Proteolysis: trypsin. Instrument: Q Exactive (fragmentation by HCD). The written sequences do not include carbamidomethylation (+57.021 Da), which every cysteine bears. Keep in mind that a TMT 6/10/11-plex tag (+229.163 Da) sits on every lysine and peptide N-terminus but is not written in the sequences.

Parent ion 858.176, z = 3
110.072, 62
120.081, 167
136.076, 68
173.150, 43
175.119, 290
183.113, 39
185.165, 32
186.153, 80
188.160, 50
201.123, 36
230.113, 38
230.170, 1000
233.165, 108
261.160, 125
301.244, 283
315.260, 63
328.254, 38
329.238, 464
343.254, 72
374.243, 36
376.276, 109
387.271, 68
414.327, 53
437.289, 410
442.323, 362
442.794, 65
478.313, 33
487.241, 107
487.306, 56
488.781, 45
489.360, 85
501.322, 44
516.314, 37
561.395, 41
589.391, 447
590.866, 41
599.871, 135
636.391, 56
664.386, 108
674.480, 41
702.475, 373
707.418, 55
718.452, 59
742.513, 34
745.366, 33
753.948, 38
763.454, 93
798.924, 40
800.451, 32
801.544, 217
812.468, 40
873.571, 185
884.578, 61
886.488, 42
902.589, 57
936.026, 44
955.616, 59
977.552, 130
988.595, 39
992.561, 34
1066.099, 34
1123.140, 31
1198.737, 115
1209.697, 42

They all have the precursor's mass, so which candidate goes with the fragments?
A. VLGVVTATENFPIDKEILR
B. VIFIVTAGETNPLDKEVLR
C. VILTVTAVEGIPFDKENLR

B, sequence VIFIVTAGETNPLDKEVLR. Matches (b and y ions) = 4 for A, 20 for B and 4 for C.

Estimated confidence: 0.99
Assigned peaks:
175.119 y1
387.271 y3
516.314 y4
873.571 y5
437.289 y5 2+
988.595 y6
1198.737 y8
599.871 y8 2+
707.418 y10 2+
800.451 y12 2+
886.488 y14 2+
936.026 y15 2+
992.561 y16 2+
1066.099 y17 2+
329.238 b1
442.323 b2
589.391 b3
702.475 b4
801.544 b5
902.589 b6
590.866 y8-H2O 2+
884.578 b6-H2O
955.616 b7-H2O
301.244 a1
414.327 a2
561.395 a3
674.480 a4
183.113 internal-VT-H2O
201.123 internal-VT
230.113 internal-TAG
233.165 internal-IF-CO
261.160 internal-IF
374.243 internal-IFI
487.306 internal-KE
812.468 internal-PLDKE
120.081 imm. F
230.170 cleaved tag